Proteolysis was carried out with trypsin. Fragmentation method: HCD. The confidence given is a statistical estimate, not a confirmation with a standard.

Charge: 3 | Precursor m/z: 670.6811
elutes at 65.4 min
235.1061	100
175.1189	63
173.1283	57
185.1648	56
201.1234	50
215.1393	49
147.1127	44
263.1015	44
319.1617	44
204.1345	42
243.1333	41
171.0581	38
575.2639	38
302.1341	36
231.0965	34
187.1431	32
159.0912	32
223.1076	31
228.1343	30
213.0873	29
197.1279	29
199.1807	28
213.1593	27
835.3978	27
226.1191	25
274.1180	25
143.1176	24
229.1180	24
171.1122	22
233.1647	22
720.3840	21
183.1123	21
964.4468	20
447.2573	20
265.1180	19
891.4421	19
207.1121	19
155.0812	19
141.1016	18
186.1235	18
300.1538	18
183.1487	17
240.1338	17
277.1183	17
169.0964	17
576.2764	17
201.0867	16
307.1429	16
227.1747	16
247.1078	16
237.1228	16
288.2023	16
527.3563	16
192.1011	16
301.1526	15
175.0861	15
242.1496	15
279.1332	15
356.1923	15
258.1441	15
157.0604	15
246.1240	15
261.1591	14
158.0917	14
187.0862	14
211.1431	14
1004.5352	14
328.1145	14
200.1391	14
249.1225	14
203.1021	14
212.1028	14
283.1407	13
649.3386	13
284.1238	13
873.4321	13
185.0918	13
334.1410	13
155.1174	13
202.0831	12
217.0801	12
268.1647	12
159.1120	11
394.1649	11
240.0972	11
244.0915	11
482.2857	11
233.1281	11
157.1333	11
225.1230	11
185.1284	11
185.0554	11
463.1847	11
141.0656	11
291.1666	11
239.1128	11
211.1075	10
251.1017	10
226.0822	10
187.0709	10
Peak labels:
y1 147.1127
a2 173.1283
b2-H2O 183.1123
y2-H2O 186.1235
b2 201.1234
y2 204.1345
y3-H2O 301.1526
y3-NH3 302.1341
y3 319.1617
y4 447.2573
y8-H2O 873.4321
y8 891.4421
y9 1004.5352
Possible sequences:
#1 LSYTEAVEILEESVKN[Deamidated]GK | 0.80